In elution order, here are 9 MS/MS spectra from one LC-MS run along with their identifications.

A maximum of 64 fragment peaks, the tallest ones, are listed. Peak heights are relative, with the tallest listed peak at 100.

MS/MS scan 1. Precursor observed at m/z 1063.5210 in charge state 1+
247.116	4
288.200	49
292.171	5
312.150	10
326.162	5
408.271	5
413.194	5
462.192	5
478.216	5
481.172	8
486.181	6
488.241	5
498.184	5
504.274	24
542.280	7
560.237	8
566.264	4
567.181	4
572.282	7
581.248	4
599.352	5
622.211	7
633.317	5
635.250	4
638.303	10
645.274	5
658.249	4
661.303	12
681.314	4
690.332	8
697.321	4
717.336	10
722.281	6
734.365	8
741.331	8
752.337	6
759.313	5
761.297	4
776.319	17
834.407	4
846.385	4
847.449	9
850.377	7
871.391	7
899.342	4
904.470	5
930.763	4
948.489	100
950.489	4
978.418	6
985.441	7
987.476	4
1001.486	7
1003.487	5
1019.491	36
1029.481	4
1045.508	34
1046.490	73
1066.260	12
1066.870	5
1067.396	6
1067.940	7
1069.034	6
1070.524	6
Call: DTITETDLR (prob. 99%)
Peak labels:
  288.200 y2
  504.274 y4
  633.317 y5
  734.365 y6
  847.449 y7
  948.489 y8
  661.303 b6
  776.319 b7
  717.336 y6-NH3
  413.194 b4-H2O
  871.391 b8-H2O
  1045.508 parent-H2O
  1046.490 parent-NH3

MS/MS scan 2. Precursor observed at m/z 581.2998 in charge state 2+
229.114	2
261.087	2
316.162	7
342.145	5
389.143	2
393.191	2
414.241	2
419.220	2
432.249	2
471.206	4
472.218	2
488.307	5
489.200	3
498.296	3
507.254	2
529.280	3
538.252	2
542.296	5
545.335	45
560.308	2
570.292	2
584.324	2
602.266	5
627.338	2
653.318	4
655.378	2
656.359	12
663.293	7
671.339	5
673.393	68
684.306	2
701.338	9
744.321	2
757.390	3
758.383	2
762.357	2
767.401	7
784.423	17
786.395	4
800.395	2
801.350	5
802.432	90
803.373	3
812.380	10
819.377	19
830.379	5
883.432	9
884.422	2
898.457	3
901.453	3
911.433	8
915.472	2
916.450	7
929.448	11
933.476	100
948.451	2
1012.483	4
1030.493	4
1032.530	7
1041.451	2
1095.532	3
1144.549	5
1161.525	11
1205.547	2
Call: EVMEQGRVTI (prob. 99%)
Peak labels:
  488.307 y4
  545.335 y5
  673.393 y6
  802.432 y7
  933.476 y8
  1032.530 y9
  229.114 b2
  489.200 b4
  830.379 b7
  929.448 b8
  1030.493 b9
  655.378 y6-H2O
  656.359 y6-NH3
  784.423 y7-H2O
  915.472 y8-H2O
  916.450 y8-NH3
  342.145 b3-H2O
  812.380 b7-H2O
  911.433 b8-H2O
  1012.483 b9-H2O
  901.453 a8
  261.087 internal-ME
  389.143 internal-MEQ
  414.241 internal-GRVT

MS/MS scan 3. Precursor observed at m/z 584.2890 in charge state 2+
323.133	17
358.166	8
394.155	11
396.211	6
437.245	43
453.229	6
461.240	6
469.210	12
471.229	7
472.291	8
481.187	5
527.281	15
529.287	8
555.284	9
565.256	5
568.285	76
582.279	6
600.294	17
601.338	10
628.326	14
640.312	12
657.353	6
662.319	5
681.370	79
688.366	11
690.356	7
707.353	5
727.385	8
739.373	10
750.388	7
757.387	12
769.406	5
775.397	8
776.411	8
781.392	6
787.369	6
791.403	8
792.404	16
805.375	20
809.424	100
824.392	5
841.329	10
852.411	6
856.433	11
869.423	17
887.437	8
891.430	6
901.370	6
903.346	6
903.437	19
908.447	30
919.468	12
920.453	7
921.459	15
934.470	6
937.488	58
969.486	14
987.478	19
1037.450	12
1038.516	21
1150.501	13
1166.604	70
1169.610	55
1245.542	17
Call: ETQQLMRVY (prob. 99%)
Peak labels:
  437.245 y3
  568.285 y4
  681.370 y5
  809.424 y6
  937.488 y7
  1038.516 y8
  600.294 b5
  887.437 b7
  792.404 y6-NH3
  920.453 y7-NH3
  469.210 b4-H2O
  582.279 b5-H2O
  869.423 b7-H2O
  969.486 b8-NH3
  358.166 internal-TQQ
  529.287 internal-QLMR

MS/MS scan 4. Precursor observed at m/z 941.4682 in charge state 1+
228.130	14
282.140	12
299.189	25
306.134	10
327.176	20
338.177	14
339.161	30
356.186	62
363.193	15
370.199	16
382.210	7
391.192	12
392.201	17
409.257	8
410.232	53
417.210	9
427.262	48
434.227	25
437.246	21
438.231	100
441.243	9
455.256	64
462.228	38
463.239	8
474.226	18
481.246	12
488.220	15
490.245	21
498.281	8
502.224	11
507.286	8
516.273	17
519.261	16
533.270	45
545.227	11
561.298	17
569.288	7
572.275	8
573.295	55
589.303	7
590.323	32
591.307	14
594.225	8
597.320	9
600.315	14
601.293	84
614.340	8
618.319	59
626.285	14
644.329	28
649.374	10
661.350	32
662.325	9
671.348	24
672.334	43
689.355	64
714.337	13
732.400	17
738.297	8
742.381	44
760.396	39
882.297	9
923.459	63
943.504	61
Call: QVAGVYAAY (prob. 99%)
Peak labels:
  714.337 y7
  228.130 b2
  356.186 b4
  455.256 b5
  618.319 b6
  689.355 b7
  760.396 b8
  338.177 b4-H2O
  339.161 b4-NH3
  437.246 b5-H2O
  438.231 b5-NH3
  600.315 b6-H2O
  601.293 b6-NH3
  671.348 b7-H2O
  672.334 b7-NH3
  742.381 b8-H2O
  427.262 a5
  590.323 a6
  661.350 a7
  732.400 a8
  923.459 parent-H2O
  391.192 internal-AGVY

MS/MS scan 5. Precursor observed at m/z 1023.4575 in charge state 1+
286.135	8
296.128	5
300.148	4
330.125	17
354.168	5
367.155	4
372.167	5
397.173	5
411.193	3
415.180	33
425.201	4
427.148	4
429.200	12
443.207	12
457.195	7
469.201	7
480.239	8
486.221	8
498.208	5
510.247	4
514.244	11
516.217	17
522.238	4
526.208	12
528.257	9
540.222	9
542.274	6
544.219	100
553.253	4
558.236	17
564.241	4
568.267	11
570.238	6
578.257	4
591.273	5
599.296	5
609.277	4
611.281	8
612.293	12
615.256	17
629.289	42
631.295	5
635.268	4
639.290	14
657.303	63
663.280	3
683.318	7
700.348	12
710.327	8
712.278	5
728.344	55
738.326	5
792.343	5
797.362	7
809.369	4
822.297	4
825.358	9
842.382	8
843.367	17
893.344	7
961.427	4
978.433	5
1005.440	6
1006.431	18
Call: DVAEEIANY (prob. 99%)
Peak labels:
  296.128 y2
  367.155 y3
  480.239 y4
  609.277 y5
  738.326 y6
  809.369 y7
  286.135 b3
  415.180 b4
  544.219 b5
  657.303 b6
  728.344 b7
  842.382 b8
  591.273 y5-H2O
  792.343 y7-NH3
  397.173 b4-H2O
  526.208 b5-H2O
  639.290 b6-H2O
  710.327 b7-H2O
  825.358 b8-NH3
  700.348 a7
  1005.440 parent-H2O
  1006.431 parent-NH3
  300.148 internal-VAE
  330.125 internal-AEE
  354.168 internal-EEI-H2O
  372.167 internal-EEI
  429.200 internal-VAEE
  443.207 internal-AEEI

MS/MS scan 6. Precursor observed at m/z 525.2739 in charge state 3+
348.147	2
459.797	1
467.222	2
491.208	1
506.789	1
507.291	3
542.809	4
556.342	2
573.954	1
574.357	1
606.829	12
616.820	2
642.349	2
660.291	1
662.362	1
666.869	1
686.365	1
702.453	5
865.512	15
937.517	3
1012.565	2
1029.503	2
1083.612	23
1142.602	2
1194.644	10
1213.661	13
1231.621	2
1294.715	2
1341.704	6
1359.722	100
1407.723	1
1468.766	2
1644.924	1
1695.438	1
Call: DVFEAFYKKDLAK (prob. 99%)
Peak labels:
  574.357 y5
  702.453 y6
  865.512 y7
  1012.565 y8
  506.789 y8++
  1083.612 y9
  606.829 y10++
  1359.722 y11
  491.208 b4
  556.342 y5-H2O
  1194.644 y10-H2O
  1341.704 y11-H2O
  348.147 internal-FEA

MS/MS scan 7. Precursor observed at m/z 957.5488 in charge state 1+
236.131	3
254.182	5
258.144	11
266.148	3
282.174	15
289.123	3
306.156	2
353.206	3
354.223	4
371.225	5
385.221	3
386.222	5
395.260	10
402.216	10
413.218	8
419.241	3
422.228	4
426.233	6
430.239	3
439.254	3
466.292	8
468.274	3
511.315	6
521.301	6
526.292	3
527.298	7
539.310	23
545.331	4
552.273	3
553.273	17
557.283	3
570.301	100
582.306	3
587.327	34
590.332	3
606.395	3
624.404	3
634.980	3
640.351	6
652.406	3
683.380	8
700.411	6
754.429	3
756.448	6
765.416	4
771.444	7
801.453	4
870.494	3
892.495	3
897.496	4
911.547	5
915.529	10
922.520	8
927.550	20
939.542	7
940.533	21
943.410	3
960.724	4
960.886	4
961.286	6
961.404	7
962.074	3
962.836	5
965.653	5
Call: SVALPAIMR (prob. 99%)
Peak labels:
  306.156 y2
  419.241 y3
  587.327 y5
  700.411 y6
  771.444 y7
  870.494 y8
  258.144 b3
  371.225 b4
  468.274 b5
  539.310 b6
  652.406 b7
  570.301 y5-NH3
  683.380 y6-NH3
  754.429 y7-NH3
  353.206 b4-H2O
  521.301 b6-H2O
  765.416 b8-H2O
  511.315 a6
  624.404 a7
  939.542 parent-H2O
  940.533 parent-NH3
  282.174 internal-ALP
  395.260 internal-LPAI
  413.218 internal-PAIM

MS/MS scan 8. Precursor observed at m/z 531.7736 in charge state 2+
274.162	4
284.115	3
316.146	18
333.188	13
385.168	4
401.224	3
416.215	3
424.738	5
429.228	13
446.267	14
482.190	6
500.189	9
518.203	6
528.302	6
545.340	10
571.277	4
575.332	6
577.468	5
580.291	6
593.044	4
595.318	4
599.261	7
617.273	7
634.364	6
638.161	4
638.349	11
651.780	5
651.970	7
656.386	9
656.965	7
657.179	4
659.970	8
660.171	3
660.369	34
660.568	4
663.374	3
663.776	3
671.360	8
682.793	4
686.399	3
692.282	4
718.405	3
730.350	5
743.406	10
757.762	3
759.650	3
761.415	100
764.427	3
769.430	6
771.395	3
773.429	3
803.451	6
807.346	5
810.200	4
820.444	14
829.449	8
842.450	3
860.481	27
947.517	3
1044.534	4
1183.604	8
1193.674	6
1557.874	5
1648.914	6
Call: DSVTDVLKW (prob. 99%)
Peak labels:
  333.188 y2
  446.267 y3
  545.340 y4
  660.369 y5
  761.415 y6
  860.481 y7
  947.517 y8
  518.203 b5
  617.273 b6
  730.350 b7
  528.302 y4-NH3
  743.406 y6-H2O
  842.450 y7-H2O
  284.115 b3-H2O
  385.168 b4-H2O
  500.189 b5-H2O
  599.261 b6-H2O
  316.146 internal-VTD
  429.228 internal-TDVL

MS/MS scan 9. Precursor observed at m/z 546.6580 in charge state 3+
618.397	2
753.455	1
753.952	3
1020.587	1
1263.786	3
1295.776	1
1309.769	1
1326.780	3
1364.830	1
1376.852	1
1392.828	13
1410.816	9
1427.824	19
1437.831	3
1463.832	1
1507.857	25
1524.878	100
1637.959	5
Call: IPTNLRVLRSILEN (prob. 90%)
Peak labels:
  1326.780 y11
  1427.824 y12
  1524.878 y13
  1263.786 b11
  1376.852 b12
  753.455 b13++
  1309.769 y11-NH3
  1410.816 y12-NH3
  1507.857 y13-NH3
  1637.959 parent

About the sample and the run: Organism: Homo sapiens. Conditions of this sample: material: pleural effusion cells; clinical group: epithelioid malignant pleural mesothelioma; extract: HLA class I peptides (W6/32 immunoprecipitation). Peptides analyzed as is, no protease digest. The data come from Bruker Daltonics timsTOF series.